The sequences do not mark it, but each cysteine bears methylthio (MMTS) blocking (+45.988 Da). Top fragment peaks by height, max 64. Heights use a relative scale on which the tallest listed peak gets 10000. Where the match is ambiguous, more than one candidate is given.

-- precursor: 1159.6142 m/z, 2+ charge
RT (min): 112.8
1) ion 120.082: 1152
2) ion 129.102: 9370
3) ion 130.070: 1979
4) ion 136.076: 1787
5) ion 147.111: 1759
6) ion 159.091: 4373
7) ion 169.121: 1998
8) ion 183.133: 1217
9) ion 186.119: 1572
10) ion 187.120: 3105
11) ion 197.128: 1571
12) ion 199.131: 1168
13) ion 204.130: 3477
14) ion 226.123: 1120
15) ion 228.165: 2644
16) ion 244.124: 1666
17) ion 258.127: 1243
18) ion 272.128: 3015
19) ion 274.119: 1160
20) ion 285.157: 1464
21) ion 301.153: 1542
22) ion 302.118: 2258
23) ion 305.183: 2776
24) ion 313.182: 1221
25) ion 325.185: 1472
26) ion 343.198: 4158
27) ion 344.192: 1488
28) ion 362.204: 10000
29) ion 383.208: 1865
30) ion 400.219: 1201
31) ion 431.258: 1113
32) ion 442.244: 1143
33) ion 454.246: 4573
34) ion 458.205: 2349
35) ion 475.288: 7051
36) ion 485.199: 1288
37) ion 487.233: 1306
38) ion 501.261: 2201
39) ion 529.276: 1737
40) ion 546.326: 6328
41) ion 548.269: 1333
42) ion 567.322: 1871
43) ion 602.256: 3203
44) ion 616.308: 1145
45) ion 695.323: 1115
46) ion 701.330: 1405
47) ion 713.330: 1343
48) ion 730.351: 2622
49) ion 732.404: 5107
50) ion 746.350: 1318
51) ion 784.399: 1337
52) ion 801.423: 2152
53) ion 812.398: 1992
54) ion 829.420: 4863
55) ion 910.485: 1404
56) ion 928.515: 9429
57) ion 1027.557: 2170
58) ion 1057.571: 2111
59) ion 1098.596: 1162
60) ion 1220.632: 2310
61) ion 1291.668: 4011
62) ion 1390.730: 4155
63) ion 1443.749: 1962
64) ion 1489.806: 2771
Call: VKDWSNVVVAYEPVWAIGTGK
Confidence: 99%
Alternative assignments: n/a
Calculated mass: 2317.2107 Da
Explained intensity: 63%
Bond coverage: 15 of 20
Precursor neutral mass: 2317.214 Da
Marked peaks: y1-18 (129.102); Imm-Y (136.076); y1 (147.111); Imm-W (159.091); int(PV) (197.128); int(WS) (274.119); int(SNV) (301.153); y3 (305.183); b3-18 (325.185); b3 (343.198); y4-18 (344.192); y4 (362.204); int(PVW) (383.208); int(SNVV) (400.219); int(PVWA) (454.246); y5 (475.288); int(WSNV) (487.233); b4 (529.276); y6 (546.326); b5 (616.308); b6-17 (713.330); b6 (730.351); y7 (732.404); a7 (801.423); b7-17 (812.398); b7 (829.420); b8-18 (910.485); b9 (1027.557); y10 (1057.571); b10 (1098.596); y11 (1220.632); y12 (1291.668); y13 (1390.730); y14 (1489.806)

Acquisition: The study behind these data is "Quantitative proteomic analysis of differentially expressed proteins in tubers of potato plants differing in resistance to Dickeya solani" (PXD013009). The material is from Solanum tuberosum. The sample: material: tuber tissue. Peptides were produced with trypsin as the protease. The spectra were recorded on Q Exactive.